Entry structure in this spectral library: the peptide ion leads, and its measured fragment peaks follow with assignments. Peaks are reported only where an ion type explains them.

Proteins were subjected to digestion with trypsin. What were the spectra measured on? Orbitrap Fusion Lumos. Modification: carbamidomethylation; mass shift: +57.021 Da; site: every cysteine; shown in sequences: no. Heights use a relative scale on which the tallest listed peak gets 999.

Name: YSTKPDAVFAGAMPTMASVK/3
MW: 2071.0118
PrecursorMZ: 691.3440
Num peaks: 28
104.052 80 imm(M)
120.081 580 imm(F)
129.102 112 y1-H2O
136.075 108 imm(Y)
200.103 55 int AGA
223.108 49 a2
276.134 66 int FAG
284.124 58 int PDA
330.147 53 int MPT
333.213 68 y3
338.150 115 b6-NH3++
367.199 129 y7++
383.190 64 int PDAV
401.186 62 int AMPT
404.249 64 y4
505.254 62 b9++
530.260 54 int PDAVF
535.290 57 y5
569.280 57 b11++
636.337 75 y6
733.390 999 y7
763.366 114 b7
862.426 893 b8
992.487 382 y10
1009.499 109 b9
1063.531 193 y11
1080.530 55 b10
1137.565 97 b11
Certainty: very high, 99%

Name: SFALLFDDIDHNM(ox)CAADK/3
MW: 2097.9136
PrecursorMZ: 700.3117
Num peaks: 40
110.071 46 imm(H)
120.080 228 imm(F)
129.102 106 y1-H2O
130.086 80 y1-NH3
147.112 101 y1
157.133 85 int AL-CO
185.128 132 int AL
199.180 53 int LL-CO
207.112 999 a2
227.175 56 int LL
233.165 82 int LF-CO
235.107 508 b2
261.161 47 int LF
262.139 136 y2
298.212 80 int ALL
306.144 543 b3
333.178 83 y3
378.129 87 int FDD
391.233 39 a4
404.213 39 y4
419.228 59 b4
481.699 28 y8++
491.214 62 int LFDD
539.209 31 y9++
564.248 43 y5
595.748 36 y10++
621.264 49 y11-CH4SO++
647.278 49 y6-CH4SO
653.272 33 y11++
808.855 118 y14-CH4SO++
825.327 76 y7
840.842 139 y14++
888.883 36 y15-NH3++
962.386 60 y8
1013.406 117 y9-CH4SO
1077.414 90 y9
1356.552 144 y12-CH4SO
1420.551 133 y12
1567.615 385 y13
1793.764 103 y15
Certainty: very high, 99%

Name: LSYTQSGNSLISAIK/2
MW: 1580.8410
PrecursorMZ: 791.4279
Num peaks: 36
101.071 48 imm(Q)
129.102 150 y1-H2O
130.086 109 y1-NH3
136.075 987 imm(Y)
147.112 182 y1
173.128 147 a2
183.113 79 b2-H2O
201.123 215 b2
212.103 89 int TQ-H2O
216.098 48 int QS
223.107 156 int SY-CO
230.113 152 int TQ
237.123 83 int YT-CO
247.107 69 int YT-H2O
251.103 72 int SY
260.198 166 y2
265.118 123 int YT
331.235 84 y3
334.137 69 int SYT-H2O
346.176 179 b3-H2O
352.150 84 int SYT
418.265 545 y4
447.225 80 b4-H2O
465.235 81 b4
531.350 208 y5
550.311 67 y11-H2O++
600.829 66 y12-H2O++
644.434 69 y6
731.470 103 y7
782.912 118 p-NH3++
845.509 127 y8
902.534 455 y9
989.559 999 y10
1100.594 317 y11-NH3
1117.615 270 y11
1218.672 318 y12
Certainty: very high, 99%

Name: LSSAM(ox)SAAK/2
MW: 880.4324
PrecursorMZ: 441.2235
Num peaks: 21
129.101 104 y1-H2O
130.085 31 y1-NH3
147.112 90 y1
173.128 469 a2
183.113 68 b2-H2O
201.123 265 b2
218.148 80 y2
270.143 52 b3-H2O
289.184 63 y3
332.159 96 y7-H2O++
376.219 158 y4
377.148 38 int AM(ox)SA
459.256 50 y5-CH4SO
523.252 131 y5
530.294 141 y6-CH4SO
594.291 178 y6
617.323 511 y7-CH4SO
681.322 761 y7
704.358 576 y8-CH4SO
750.344 96 y8-H2O
768.353 999 y8
Certainty: very high, 99%

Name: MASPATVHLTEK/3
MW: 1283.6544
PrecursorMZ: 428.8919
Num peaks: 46
104.053 954 imm(M)
110.071 227 imm(H)
129.102 252 y1-H2O
130.068 457 y2-NH3++
130.085 164 y1-NH3
131.081 110 int AS-CO
141.102 353 int PA-CO
147.112 286 y1
157.097 331 int SP-CO
159.076 103 int AS
167.081 67 int SP-H2O
169.097 284 int PA
175.090 852 a2
185.092 143 int SP
203.084 416 b2
223.155 56 int HL-CO
237.134 54 y4-NH3++
238.118 107 int ASP-H2O
251.150 147 int HL
252.134 111 int PAT-H2O
256.129 123 int ASP
258.145 140 y2-H2O
270.145 183 int PAT
276.156 101 y2
290.117 97 b3
314.177 71 y5++
332.524 84 y9+++
338.183 120 int TVH
363.710 89 y6++
377.202 337 y3
409.219 66 int ATVH
451.269 114 int TVHL
472.279 85 y4-H2O
481.242 52 int HLTE
490.285 293 y4
506.272 72 int PATVH
609.339 54 y5-H2O
627.344 629 y5
726.410 310 y6
809.445 61 y7-H2O
827.460 804 y7
880.493 151 y8-H2O
898.497 999 y8
977.544 315 y9-H2O
995.554 114 y9
1082.585 153 y10
Certainty: very high, 99%